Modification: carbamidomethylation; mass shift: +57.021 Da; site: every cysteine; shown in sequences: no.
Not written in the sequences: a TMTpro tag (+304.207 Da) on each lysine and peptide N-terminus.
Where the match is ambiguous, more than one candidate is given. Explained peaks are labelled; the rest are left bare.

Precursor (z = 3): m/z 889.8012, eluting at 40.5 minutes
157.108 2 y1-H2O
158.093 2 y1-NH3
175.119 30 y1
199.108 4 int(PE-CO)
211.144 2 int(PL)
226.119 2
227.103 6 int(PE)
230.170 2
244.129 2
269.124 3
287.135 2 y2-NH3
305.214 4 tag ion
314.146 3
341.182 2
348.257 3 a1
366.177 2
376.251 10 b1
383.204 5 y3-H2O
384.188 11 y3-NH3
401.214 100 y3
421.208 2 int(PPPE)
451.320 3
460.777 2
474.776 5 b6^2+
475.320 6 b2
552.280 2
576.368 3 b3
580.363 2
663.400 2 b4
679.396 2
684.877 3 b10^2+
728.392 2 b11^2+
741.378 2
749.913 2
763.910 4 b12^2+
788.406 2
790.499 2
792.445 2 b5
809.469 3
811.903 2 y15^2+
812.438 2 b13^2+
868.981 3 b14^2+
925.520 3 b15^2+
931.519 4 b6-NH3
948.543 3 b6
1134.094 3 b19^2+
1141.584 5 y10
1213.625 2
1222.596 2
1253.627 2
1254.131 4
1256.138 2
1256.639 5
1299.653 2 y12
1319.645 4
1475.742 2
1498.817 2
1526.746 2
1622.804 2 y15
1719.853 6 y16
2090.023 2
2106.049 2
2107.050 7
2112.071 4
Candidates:
1) AVTSERPPPESAPLLTNSDPER (99%)
Modifications: only the fixed ones | Calculated monoisotopic mass: 2666.3836 Da | Protein match: Junction mediating and regulatory protein, p53 cofactor (Jmy, M0R8J3) | Residues the ladder does not order: P8-E10, T16-D19, P20-E21

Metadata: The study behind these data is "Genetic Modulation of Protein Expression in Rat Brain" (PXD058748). The sample was sourced from Rattus norvegicus. The sample: material: whole brain. The proteins were cleaved with trypsin. Spectra were acquired by HCD fragmentation; the instrument was Orbitrap Fusion.